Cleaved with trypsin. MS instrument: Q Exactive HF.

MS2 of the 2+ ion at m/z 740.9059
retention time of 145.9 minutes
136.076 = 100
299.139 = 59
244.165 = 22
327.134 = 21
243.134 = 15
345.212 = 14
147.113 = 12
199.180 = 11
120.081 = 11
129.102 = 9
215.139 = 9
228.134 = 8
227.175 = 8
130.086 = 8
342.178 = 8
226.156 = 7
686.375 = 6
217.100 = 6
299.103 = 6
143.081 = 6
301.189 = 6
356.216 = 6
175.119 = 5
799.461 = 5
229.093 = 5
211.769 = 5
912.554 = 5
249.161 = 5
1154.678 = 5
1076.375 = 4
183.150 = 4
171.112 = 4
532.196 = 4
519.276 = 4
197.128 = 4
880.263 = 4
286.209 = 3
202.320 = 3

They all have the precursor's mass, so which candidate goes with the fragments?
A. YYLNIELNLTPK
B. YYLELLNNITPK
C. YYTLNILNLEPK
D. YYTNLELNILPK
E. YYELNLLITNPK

Answer: B (YYLELLNNITPK). The matched b and y ions number 5 for A, 8 for B, 4 for C, 4 for D and 5 for E.

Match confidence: very high
Fragment ions:
129.102: y1-18
130.086: y1-17
136.076: immonium Y
147.113: y1
197.128: int. IT-18
199.180: int. LL-28
215.139: int. IT
226.156: y2-18
227.175: int. LL
228.134: int. LN
229.093: int. NN
243.134: int. LE
244.165: y2
299.139: a2
327.134: b2
342.178: int. LNN
345.212: y3
356.216: int. LEL
686.375: y6
799.461: y7
912.554: y8
1154.678: y10